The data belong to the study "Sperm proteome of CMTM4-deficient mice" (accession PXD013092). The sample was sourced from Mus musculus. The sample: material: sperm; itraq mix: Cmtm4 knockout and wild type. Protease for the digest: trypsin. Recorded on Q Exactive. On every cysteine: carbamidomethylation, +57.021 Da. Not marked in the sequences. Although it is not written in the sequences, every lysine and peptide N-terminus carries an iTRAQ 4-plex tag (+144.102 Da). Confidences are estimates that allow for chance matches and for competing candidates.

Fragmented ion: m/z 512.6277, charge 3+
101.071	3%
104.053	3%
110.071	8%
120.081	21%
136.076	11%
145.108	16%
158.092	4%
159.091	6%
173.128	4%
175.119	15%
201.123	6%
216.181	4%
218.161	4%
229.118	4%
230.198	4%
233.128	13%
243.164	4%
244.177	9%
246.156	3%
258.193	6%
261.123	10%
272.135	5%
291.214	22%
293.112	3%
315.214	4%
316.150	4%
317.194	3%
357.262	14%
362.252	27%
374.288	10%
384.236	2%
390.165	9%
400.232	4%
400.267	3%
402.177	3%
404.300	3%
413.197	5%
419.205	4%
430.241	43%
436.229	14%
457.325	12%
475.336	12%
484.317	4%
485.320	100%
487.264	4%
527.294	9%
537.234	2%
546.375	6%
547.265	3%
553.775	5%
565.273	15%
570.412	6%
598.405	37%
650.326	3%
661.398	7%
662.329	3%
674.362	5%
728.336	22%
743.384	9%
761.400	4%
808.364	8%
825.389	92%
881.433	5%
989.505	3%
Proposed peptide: VLQIIPYEFNR
Confidence: 99%
Modifications: only the fixed ones
Molecular formula: C70[13C]3H114N17[15N]O18
Calculated mass: 1534.8629 Da
Precursor error: -1.1 ppm
Explained intensity: 64%
Backbone bonds with an ion: 9 of 10
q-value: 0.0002
Source protein: Receptor-type tyrosine-protein phosphatase alpha (Ptpra, P18052)
Protein positions: 591-601
Protein's organism: Mus musculus
Order not shown by the fragments: F9-N10
Peak identities: y1 at 175.119, y3 at 436.229, y4 at 565.273, y5 at 728.336, y6 at 825.389, y6^2 at 413.197, b1 at 244.177, b2 at 357.262, b3 at 485.320, b4 at 598.405, y1-17 at 158.092, y2-17 at 272.135, y3-17 at 419.205, y4-18 at 547.265, y6-17 at 808.364, a1 at 216.181, a3 at 457.325, a4 at 570.412, internal PY-28 at 233.128, internal PY at 261.123, internal YE at 293.112, internal PYE at 390.165, internal PYEF at 537.234, Imm-Q at 101.071, Imm-F at 120.081, Imm-Y at 136.076, whole tag at 145.108